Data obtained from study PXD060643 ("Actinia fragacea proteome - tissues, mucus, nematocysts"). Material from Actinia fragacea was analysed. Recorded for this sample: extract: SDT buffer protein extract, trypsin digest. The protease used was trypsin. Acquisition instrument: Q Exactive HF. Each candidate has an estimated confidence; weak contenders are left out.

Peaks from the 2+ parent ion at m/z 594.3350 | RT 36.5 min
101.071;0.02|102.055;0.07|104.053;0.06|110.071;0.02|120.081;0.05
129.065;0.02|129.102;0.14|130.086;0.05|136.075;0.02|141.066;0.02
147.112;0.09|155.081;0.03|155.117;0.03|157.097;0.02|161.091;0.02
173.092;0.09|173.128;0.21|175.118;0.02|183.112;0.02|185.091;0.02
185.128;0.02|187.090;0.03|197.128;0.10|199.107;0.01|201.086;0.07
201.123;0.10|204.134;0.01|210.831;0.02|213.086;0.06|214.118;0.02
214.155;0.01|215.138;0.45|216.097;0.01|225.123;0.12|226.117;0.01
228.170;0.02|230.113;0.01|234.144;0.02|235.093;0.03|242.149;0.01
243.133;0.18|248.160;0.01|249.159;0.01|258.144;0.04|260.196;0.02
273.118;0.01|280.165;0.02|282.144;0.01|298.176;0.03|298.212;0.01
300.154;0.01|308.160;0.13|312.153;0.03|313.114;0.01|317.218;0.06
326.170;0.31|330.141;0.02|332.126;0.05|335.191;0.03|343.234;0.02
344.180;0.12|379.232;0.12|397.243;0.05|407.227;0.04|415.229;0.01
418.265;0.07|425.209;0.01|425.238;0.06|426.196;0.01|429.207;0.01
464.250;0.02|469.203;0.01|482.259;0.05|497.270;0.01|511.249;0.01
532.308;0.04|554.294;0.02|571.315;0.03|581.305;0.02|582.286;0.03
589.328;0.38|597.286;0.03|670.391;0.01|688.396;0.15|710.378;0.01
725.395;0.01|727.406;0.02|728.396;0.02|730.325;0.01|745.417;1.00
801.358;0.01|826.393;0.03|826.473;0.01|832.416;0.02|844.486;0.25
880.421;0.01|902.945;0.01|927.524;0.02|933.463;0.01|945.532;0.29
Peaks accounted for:
147.112: y1 +K
260.196: y2 +I
317.218: y3 +G
418.265: y4 +T
532.308: y5 +N
589.328: y6 +G
688.396: y7 +V
745.417: y8 +G
844.486: y9 +V
945.532: y10 +T
243.133: b2 +EL
344.180: b3 +T
129.102: y1-18
130.086: y1-17
571.315: y6-18
670.391: y7-18
727.406: y8-18
728.396: y8-17
826.473: y9-18
927.524: y10-18
225.123: b2-18
326.170: b3-18
425.238: b4-18
482.259: b5-18
102.055: a1
215.138: a2
157.097: internal VG
173.128: internal TV-28
183.112: internal TV-18
201.123: internal TV
214.118: internal GVG
216.097: internal NT
258.144: internal TVG
273.118: internal GNT
330.141: internal GNTG
Likeliest peptide: ELTVGVGNTGIK
Assignment confidence: 0.99
PTMs: none
Elemental formula: C51H90N14O18
Theoretical neutral mass: 1186.6558 Da
Precursor error: -0.3 ppm
Explained intensity: 71%
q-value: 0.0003
Neutral mass: 1186.655 Da